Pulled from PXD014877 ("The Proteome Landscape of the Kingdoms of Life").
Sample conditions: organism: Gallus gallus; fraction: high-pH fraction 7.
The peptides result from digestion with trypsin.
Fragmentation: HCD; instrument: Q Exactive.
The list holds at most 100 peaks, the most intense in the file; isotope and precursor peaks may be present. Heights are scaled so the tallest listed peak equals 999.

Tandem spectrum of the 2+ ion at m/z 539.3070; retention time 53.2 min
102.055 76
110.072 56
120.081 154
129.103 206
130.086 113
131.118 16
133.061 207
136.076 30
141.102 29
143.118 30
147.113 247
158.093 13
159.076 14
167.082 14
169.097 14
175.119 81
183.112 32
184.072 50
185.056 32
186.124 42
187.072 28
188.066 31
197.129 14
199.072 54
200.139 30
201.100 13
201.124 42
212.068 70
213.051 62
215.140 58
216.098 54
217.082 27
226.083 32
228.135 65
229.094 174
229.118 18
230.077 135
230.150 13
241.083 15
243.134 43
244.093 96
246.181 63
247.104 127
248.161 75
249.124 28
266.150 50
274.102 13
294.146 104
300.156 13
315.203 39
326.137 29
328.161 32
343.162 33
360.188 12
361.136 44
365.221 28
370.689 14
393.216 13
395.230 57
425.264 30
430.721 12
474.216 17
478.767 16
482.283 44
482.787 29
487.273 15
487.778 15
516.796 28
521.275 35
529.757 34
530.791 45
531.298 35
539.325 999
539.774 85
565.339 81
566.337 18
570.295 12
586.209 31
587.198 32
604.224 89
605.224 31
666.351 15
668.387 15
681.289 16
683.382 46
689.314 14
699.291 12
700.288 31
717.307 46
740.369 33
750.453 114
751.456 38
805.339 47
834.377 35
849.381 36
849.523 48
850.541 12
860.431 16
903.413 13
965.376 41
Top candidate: NNVK[+57.0215]GIFTK 90%
Modified residues: carbamidomethylation on K4
Molecular formula: C48H80N14O14
Precursor mass error: +1.5 ppm
Cleavages seen: 8 of 8
Precursor neutral mass: 1076.599 Da
Fragment matches:
m/z 120.08: immonium F
m/z 129.10: y1-H2O
m/z 130.09: y1-NH3
m/z 147.11: y1
m/z 201.10: a2
m/z 212.07: b2-NH3
m/z 229.09: b2
m/z 230.15: y2-H2O
m/z 248.16: y2
m/z 328.16: b3
m/z 395.23: y3
m/z 425.26: y7++
m/z 482.28: y8++
m/z 482.79: y8++ isotope
m/z 530.79: parent-NH3++
m/z 565.34: y5
m/z 566.34: y5 isotope
m/z 570.30: b5
m/z 666.35: b6-NH3
m/z 683.38: b6
m/z 750.45: y6
m/z 751.46: y6 isotope
m/z 849.52: y7